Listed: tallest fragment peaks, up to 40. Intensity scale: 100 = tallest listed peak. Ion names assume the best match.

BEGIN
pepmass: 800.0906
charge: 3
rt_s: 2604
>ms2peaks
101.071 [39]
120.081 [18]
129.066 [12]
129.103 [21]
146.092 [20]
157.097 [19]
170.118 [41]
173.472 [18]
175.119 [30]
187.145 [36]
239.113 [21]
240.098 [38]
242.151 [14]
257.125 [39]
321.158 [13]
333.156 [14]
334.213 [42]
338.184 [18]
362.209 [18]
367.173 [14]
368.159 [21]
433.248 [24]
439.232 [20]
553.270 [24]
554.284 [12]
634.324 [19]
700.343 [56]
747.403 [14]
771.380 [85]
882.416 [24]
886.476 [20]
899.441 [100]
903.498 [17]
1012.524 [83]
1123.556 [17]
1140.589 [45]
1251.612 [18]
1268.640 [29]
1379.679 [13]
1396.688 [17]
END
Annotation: 175.119 [y1], 338.184 [y2], 439.232 [y3], 553.270 [y4], 700.343 [y5], 771.380 [y6], 899.441 [y7], 1012.524 [y8], 1140.589 [y9], 1268.640 [y10], 1396.688 [y11], 362.209 [b2], 433.248 [b3], 634.324 [b5], 747.403 [b6], 903.498 [b8], 321.158 [y2-NH3], 882.416 [y7-NH3], 1123.556 [y9-NH3], 1251.612 [y10-NH3], 1379.679 [y11-NH3], 886.476 [b8-NH3], 187.145 [a1], 334.213 [a2], 129.103 [int(VG-CO)], 157.097 [int(VG)], 242.151 [int(QL)], 257.125 [int(QQ)], 333.156 [int(FAN)], 101.071 [imm Q], 120.081 [imm F]
Candidate peptides:
* K(hib)FANSLVGVQQQLQAFNTYR, probability 0.90
Mass error: +2.4 ppm; Backbone bonds with an ion: 16 of 19; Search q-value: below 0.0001; Residues the ladder does not order: K1-F2, N4-S5, V7-G8

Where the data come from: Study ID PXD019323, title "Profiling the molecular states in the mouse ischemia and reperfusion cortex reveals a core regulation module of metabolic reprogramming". Sample origin: Mus musculus. The digestion used trypsin. Instrument = Q Exactive Plus; fragmentation = HCD.